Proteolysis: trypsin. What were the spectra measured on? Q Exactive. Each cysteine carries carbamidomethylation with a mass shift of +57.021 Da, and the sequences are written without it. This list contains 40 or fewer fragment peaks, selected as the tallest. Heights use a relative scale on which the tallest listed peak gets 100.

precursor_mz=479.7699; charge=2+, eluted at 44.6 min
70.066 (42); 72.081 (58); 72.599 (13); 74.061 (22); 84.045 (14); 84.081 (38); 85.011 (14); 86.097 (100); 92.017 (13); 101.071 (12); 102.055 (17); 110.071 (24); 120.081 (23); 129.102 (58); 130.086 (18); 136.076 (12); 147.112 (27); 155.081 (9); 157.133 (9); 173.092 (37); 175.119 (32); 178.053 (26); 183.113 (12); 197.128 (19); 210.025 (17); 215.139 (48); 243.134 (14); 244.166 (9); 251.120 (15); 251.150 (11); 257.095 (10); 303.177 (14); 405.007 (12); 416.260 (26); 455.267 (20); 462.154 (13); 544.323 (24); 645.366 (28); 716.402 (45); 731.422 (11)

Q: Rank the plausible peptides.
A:
#1 ELATQIQR, probability 0.99

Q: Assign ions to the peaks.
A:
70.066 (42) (?); 72.081 (58) (?); 72.599 (13) (?); 74.061 (22) (imm T); 84.045 (14) (imm E-H2O); 84.081 (38) (?); 85.011 (14) (?); 86.097 (100) (imm L/I); 92.017 (13) (?); 101.071 (12) (imm Q); 102.055 (17) (a1); 110.071 (24) (?); 120.081 (23) (?); 129.102 (58) (?); 130.086 (18) (?); 136.076 (12) (?); 147.112 (27) (?); 155.081 (9) (?); 157.133 (9) (?); 173.092 (37) (?); 175.119 (32) (y1); 178.053 (26) (?); 183.113 (12) (?); 197.128 (19) (?); 210.025 (17) (?); 215.139 (48) (a2); 243.134 (14) (b2); 244.166 (9) (?); 251.120 (15) (?); 251.150 (11) (?); 257.095 (10) (?); 303.177 (14) (y2); 405.007 (12) (?); 416.260 (26) (y3); 455.267 (20) (?); 462.154 (13) (?); 544.323 (24) (y4); 645.366 (28) (y5); 716.402 (45) (y6); 731.422 (11) (?)